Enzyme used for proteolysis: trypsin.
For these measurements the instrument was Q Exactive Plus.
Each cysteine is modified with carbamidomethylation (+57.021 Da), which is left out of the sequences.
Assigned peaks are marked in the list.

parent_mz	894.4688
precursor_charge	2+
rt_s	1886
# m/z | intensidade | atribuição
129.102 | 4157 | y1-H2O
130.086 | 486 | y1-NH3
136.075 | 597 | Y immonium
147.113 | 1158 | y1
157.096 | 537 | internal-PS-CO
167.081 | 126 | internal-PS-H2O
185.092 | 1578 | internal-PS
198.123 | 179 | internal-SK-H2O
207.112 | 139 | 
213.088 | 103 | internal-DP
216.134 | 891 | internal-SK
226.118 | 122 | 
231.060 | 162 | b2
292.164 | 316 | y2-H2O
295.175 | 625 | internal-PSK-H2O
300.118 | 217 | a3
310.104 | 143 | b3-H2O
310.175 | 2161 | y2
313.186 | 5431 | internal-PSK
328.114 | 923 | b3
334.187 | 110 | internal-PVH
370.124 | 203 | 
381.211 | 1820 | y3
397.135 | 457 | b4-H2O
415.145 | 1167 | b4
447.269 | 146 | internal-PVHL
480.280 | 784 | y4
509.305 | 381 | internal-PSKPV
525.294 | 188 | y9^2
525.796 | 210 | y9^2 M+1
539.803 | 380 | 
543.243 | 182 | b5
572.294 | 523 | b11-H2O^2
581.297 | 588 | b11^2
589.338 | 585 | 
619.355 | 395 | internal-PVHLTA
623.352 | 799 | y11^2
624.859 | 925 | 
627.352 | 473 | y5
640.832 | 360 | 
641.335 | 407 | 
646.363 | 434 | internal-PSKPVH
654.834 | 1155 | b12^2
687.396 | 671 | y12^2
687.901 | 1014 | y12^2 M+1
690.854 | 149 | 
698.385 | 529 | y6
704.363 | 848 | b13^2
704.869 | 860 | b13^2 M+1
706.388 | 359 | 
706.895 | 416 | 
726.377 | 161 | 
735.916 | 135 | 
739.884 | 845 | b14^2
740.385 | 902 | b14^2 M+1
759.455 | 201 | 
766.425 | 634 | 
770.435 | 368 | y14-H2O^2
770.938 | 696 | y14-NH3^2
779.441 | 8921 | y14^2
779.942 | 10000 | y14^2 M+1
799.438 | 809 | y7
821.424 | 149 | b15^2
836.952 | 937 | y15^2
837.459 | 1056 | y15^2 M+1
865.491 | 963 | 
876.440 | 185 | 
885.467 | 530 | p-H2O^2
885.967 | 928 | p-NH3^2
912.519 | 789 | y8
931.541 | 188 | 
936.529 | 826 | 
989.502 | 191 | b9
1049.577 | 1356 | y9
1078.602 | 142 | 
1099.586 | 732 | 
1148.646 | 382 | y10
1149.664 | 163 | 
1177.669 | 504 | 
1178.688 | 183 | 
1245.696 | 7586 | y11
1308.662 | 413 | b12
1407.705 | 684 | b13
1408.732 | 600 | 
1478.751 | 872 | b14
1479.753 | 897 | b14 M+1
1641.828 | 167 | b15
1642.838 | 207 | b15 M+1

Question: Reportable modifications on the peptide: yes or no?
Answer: No, none to report.

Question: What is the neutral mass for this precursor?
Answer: That works out to 1786.923 Da: (m/z − 1.00728) × 2.

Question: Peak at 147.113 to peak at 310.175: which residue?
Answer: For a gap of 163.062, the match is tyrosine (Y), with residue mass 163.063.

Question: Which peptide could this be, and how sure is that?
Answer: {"DDPSKPVHLTAFVAYK": "confident"}

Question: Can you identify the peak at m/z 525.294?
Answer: The ion y9^2 gives the peak at m/z 525.294; it corresponds to the last 9 residues (HLTAFVAYK), charge 2+.

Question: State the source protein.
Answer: 60S ribosomal protein L3 (NEZAVI_LOCUS2120, A0A9P0E530), residues 35 to 50.